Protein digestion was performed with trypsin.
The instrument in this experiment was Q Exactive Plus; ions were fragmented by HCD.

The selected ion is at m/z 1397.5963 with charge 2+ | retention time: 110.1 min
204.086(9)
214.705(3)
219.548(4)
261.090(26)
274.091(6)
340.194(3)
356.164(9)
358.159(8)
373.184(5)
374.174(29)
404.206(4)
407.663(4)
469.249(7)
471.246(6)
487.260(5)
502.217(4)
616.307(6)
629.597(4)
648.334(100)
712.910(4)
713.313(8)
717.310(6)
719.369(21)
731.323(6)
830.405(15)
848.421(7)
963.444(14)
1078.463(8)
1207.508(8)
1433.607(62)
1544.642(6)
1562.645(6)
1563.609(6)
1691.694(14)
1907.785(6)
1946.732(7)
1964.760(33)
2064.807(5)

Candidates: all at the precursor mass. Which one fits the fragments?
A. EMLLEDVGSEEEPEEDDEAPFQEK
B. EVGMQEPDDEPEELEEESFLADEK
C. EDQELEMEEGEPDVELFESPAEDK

Candidate A: EMLLEDVGSEEEPEEDDEAPFQEK.

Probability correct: 99%
Labelled peaks: [(261.09, "b_2"), (356.16, "b_3-H2O"), (358.16, "internal LED"), (373.18, "internal PFQ"), (374.17, "b_3"), (404.21, "y_3"), (469.25, "b_4-H2O"), (471.25, "internal LLED"), (487.26, "b_4"), (616.31, "b_5"), (648.33, "y_5"), (713.31, "b_6-H2O"), (717.31, "y_12^2+"), (719.37, "y_6"), (731.32, "b_6"), (830.41, "b_7"), (848.42, "y_7"), (963.44, "y_8"), (1078.46, "y_9"), (1207.51, "y_10"), (1433.61, "y_12"), (1544.64, "y_13-H2O"), (1562.65, "y_13"), (1691.69, "y_14"), (1907.79, "y_16"), (1946.73, "b_17"), (1964.76, "y_17")]